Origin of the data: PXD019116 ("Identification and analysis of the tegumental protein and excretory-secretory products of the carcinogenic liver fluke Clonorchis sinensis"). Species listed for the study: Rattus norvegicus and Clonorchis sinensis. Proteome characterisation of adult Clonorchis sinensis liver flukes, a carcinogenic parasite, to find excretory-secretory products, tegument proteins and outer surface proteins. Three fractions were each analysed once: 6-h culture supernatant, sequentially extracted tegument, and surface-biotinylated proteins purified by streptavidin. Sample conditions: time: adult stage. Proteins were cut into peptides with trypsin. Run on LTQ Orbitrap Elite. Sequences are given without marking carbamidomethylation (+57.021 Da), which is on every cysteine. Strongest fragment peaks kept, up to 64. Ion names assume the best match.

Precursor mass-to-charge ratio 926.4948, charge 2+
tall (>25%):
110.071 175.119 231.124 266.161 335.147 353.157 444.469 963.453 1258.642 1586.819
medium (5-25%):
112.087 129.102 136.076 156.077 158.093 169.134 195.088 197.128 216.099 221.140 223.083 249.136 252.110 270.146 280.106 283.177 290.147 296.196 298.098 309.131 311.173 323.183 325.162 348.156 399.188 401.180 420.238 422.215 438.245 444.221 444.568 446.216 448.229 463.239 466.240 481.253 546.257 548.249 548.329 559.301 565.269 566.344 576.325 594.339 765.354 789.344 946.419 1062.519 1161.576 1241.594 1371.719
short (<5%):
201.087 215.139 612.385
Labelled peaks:
175.119: y1
290.147: y2
565.269: y4
765.354: y6
963.453: y8
1062.519: y9
1258.642: y11
1371.719: y12
1586.819: y15
266.161: b2
323.183: b3
481.253: b5
594.339: b6
158.093: y1-NH3
401.180: y3-NH3
548.249: y4-NH3
946.419: y8-NH3
249.136: b2-NH3
463.239: b5-H2O
576.325: b6-H2O
566.344: a6
169.134: int(PV-CO)
195.088: int(HG)
197.128: int(PV)
201.087: int(AE)
215.139: int(TI)
216.099: int(GGT)
252.110: int(HGG)
270.146: int(PTA)
296.196: int(PVV)
348.156: int(AEF)
353.157: int(HGGT)
399.188: int(PTAE)
546.257: int(PTAEF)
110.071: imm(H)
112.087: imm(R-NH3)
Top hit: KHGGTIPVVPTAEFQDR
Estimated probability: 99%
Modifications: none; Elemental formula: C82H130N24O25; Calculated monoisotopic mass: 1850.9639 Da; Intensity explained: 64%; Backbone bonds with an ion: 10 of 16; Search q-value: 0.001; Observed mass: 1850.975 Da; Residues the ladder does not order: K1-H2, G4-T5, P7-V8, P10-T11, A12-E13, F14-Q15